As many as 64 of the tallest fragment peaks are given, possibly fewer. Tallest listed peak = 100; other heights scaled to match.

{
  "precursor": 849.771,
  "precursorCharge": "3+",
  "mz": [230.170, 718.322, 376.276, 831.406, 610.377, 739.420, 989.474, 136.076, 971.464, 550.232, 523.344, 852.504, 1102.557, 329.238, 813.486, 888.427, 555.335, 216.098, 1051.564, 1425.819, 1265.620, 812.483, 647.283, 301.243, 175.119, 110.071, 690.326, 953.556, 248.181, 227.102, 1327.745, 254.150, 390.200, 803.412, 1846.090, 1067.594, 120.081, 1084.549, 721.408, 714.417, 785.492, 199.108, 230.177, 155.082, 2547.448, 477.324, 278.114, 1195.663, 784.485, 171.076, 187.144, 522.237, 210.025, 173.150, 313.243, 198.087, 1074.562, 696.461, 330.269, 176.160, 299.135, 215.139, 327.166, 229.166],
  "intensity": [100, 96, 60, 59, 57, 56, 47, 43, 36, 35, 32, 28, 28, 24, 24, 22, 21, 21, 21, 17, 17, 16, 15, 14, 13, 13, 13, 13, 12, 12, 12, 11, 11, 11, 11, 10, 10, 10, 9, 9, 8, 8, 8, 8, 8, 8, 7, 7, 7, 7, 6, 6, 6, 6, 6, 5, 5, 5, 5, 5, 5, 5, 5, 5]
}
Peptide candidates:
* [TMT6plex]-C[Carbamidomethyl]C[Carbamidomethyl]PAIGTLYNTNTLESFK[TMT6plex] 99%
Modified residues: a TMT 6/10/11-plex tag on the N-terminus, carbamidomethylation on C1, carbamidomethylation on C2 and a TMT 6/10/11-plex tag on K18
Calculated monoisotopic mass: 2546.2915 Da
Share of listed intensity explained: 72%
Bonds covered: 16 of 17
Species: Homo sapiens
Precursor neutral mass: 2546.291 Da
Peak identities: {"376.28": "y1", "523.34": "y2", "610.38": "y3", "739.42": "y4", "852.50": "y5", "953.56": "y6", "1067.59": "y7", "390.20": "b1", "550.23": "b2", "647.28": "b3", "718.32": "b4", "831.41": "b5", "888.43": "b6", "989.47": "b7", "1102.56": "b8", "1265.62": "b9", "721.41": "y4-H2O", "971.46": "b7-H2O", "1084.55": "b8-H2O", "522.24": "a2", "690.33": "a4", "803.41": "a5", "1074.56": "a8", "187.14": "internal-TL-CO", "198.09": "internal-NT-H2O", "215.14": "internal-TL", "216.10": "internal-NT", "278.11": "internal-YN", "120.08": "immonium F", "136.08": "immonium Y", "230.17": "tag ion"}

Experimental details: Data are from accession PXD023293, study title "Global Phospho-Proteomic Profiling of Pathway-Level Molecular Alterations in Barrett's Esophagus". The sample comes from Homo sapiens. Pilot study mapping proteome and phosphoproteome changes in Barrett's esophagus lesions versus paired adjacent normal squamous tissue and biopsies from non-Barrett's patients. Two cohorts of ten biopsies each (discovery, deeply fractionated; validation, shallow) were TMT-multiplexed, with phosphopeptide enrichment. The sample: material: esophageal biopsy; multiplexed: Barrett's esophagus, paired adjacent normal and non-Barrett's control biopsies. Proteins were proteolysed with trypsin. Run on Q Exactive HF-X. Fragment m/z values are singly charged equivalents where a charge could be assigned, and as recorded otherwise.